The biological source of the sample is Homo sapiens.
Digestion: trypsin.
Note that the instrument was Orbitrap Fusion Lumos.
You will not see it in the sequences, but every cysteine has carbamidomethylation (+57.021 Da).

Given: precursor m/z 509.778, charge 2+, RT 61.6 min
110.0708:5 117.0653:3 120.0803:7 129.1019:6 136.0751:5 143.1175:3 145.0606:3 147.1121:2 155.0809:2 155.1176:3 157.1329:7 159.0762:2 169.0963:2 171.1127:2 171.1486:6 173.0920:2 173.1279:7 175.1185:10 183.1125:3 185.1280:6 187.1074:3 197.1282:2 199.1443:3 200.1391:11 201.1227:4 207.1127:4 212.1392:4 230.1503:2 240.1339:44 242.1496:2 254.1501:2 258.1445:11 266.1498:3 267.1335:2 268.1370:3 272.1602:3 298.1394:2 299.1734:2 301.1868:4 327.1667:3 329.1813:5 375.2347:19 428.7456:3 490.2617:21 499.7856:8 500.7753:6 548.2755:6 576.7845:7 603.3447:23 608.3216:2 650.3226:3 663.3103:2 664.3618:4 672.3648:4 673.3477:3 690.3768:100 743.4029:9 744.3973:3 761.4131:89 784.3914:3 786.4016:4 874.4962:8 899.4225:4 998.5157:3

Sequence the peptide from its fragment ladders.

Since the precursor at m/z 509.778 has charge 2+, its neutral mass is 1017.541 Da.

y series, C-terminal end first, starting from the mass of water plus a proton (19.018):
y1 175.1185: +156.1007 = R
y3 375.2347: +200.1162 = a mass that would fit L/I + S, or T + V
y4 490.2617: +115.0270 = D
y5 603.3447: +113.0830 = L/I
y6 690.3768: +87.0321 = S
y7 761.4131: +71.0363 = A
y8 874.4962: +113.0831 = L/I
MH+ exceeds the last y ion by 144.05, corresponding to a mass that would fit G + S

b series | from N-terminus | start H+ (1.007):
b2 145.0606: +144.0533 = a mass that would fit G + S
b3 258.1445: +113.0839 = L/I
b4 329.1813: +71.0368 = A

These steps get as far as <gap 144.0533>LASLD<gap 200.1162>R, leaving the gaps open. Any L could be I.

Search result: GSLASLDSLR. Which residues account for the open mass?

Gap 144.0533 -> GS (144.053)
Gap 200.1162 -> SL (200.116)
Calculated mass 1017.545 Da; observed 1017.541 Da.

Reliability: 0.99
Peaks accounted for: a2 117.07, b2 145.06, int LA-28 157.13, int AS 159.08, int SL-28 173.13, y1 175.12, int SL-18 183.11, int LA 185.13, int SL 201.12, a3 230.15, b3-18 240.13, int SLA-18 254.15, b3 258.14, int SLA 272.16, a4 301.19, b4 329.18, y3 375.23, y8-18^2+ 428.75, y4 490.26, precursor-18^2+ 500.78, y5 603.34, y6-18 672.36, y6-17 673.35, y6 690.38, y7-18 743.40, y7 761.41, y8 874.50